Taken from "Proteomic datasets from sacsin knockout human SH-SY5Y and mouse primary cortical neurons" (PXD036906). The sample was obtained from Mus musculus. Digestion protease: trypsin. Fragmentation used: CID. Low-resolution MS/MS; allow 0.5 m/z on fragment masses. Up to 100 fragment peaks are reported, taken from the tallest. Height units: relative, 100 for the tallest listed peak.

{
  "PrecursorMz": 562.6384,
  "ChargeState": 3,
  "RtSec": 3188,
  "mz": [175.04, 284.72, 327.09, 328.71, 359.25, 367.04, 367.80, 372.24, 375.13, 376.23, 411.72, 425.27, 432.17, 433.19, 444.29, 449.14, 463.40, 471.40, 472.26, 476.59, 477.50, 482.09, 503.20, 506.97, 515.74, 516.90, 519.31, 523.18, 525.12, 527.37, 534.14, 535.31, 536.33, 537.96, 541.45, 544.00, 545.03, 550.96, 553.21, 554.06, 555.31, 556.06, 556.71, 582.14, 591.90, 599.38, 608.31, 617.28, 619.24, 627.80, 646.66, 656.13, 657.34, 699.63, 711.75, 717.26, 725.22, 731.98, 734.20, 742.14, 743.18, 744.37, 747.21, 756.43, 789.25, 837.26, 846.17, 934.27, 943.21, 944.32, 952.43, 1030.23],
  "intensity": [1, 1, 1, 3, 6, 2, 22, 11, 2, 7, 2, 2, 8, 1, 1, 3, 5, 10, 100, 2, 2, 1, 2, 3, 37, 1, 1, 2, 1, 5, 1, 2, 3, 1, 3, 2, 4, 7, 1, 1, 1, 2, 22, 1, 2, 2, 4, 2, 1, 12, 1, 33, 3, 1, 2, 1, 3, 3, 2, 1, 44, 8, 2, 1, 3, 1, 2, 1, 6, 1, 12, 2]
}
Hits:
* [+229.1629]-VDIVSPGGDNAGSLR (prob. 99%)
PTMs: a TMT 6/10/11-plex tag on the N-terminus
Elemental formula: C68[13C]4H121N20[15N]O25
Matched intensity: 60%
Bond coverage: 5 of 14
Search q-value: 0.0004
Species: Mus musculus
Residues the ladder does not order: V1-V4, P6-G7, D9-A11, G12-R15
Matched peaks: 432.17 y4, 731.98 y7, 789.25 y8, 943.21 y10, 472.26 y10 2+, 515.74 y11 2+, 743.18 b5, 372.24 b5 2+, 449.14 b7 2+, 627.80 b11 2+, 725.22 b5-H2O, 656.13 b4 or b12 2+, 433.19 y4 isotope, 744.37 b5 isotope, 944.32 y10 isotope